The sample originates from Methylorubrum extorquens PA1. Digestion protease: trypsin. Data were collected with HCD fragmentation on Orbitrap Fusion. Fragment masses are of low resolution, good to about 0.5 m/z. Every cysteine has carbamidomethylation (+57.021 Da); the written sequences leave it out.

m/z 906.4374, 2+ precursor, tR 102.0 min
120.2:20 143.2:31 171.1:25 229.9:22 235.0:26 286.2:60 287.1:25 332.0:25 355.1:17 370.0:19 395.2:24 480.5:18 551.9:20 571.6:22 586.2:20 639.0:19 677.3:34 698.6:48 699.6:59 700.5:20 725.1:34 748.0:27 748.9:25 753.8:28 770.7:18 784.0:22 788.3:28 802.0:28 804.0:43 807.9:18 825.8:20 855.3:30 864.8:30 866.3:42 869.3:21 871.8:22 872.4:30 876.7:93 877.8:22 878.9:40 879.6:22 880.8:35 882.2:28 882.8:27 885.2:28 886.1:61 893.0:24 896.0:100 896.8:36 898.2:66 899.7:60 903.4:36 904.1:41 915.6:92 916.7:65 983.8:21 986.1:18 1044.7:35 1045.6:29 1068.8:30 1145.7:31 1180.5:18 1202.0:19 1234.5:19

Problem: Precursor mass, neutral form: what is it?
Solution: M = (m/z − 1.00728) × 2 = 1810.860 Da.

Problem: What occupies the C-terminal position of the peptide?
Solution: It is arginine (R).

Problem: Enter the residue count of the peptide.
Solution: Length: 15 residues.

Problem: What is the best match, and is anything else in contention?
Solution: GIDFSFTEPYFLGYR [almost certain, 99%]

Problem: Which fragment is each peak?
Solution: 120.2 is imm F, 143.2 is a2+, 171.1 is b2+, 286.2 is b3+, 395.2 is y3+, 879.6 is b8-H2O+, 915.6 is y7+, 916.7 is y7+ isotope, 1044.7 is y8+, 1045.6 is y8+ isotope, 1145.7 is y9+

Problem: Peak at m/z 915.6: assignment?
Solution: m/z 915.6 represents y7+, namely the last 7 residues (PYFLGYR), charge 1+.

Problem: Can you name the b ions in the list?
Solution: b2 and b3.